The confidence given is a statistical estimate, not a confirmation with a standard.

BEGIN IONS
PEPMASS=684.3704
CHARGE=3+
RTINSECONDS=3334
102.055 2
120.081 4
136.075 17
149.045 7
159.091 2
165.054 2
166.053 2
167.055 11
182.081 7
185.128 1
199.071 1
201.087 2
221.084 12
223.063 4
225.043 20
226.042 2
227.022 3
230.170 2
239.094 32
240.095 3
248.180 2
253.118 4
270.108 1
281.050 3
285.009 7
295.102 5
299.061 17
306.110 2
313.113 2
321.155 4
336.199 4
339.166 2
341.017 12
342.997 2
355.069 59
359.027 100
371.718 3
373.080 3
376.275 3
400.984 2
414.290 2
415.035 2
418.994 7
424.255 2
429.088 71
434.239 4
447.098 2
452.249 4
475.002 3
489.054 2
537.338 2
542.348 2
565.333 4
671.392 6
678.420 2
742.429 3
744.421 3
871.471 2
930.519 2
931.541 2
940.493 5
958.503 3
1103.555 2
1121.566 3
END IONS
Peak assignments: 182.081 y1; 253.118 y2; 414.290 b2; 542.348 b3; 671.392 b4; 742.429 b5; 871.471 b6; 958.503 b7; 1121.566 b8; 940.493 b7-H2O; 1103.555 b8-H2O; 102.055 imm. E; 136.075 imm. Y; 230.170 intact tag
Sequence: (tmt)-AIQEAESYPGPSLIIAY
Chance of being right: 90%
Calculated mass: 2050.0826 Da
Bonds covered: 9 of 16
Source protein: Pyruvate:ferredoxin oxidoreductase (nifJ, A0ABX6NC80)
Position in protein: 1056-1072
Taxon: Oceanidesulfovibrio marinus
Precursor neutral mass: 2050.089 Da
Peptide ends: one end was not made by the enzyme
Stretches of unproven order: A1-I2, P9-I15

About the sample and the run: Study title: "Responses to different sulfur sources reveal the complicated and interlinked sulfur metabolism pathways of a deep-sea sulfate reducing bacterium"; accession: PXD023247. The sample was taken from Oceanidesulfovibrio marinus. Conditions of this sample: run type: fraction series; strain: CS1; material: cells. Protease for the digest: trypsin. Precursors were fragmented using HCD; instrument: Q Exactive Plus.